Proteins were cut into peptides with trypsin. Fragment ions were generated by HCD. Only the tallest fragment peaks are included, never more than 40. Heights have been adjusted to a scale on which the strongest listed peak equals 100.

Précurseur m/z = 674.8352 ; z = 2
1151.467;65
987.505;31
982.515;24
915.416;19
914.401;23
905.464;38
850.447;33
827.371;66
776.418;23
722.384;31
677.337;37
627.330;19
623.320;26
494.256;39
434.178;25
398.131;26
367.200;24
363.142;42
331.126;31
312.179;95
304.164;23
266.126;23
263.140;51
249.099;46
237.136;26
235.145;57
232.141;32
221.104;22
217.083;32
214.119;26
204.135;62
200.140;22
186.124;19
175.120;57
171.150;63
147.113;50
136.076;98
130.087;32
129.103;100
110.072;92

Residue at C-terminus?
Residue: arginine (R).

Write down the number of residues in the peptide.
It has 11 residues.

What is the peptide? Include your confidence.
- SENIEVHLDHR (almost certain)

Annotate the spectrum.
immonium H = 110.072, y1 = 175.120, b2 = 217.083, y2 = 312.179, b3 = 331.126, y6 = 776.418, y7 = 905.464

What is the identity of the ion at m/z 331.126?
Identity of m/z 331.126: b3 - the first 3 residues (SEN), charge 1+.

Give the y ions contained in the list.
y1, y2, y6 and y7.

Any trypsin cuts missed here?
It has none.

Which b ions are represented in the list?
b2 and b3.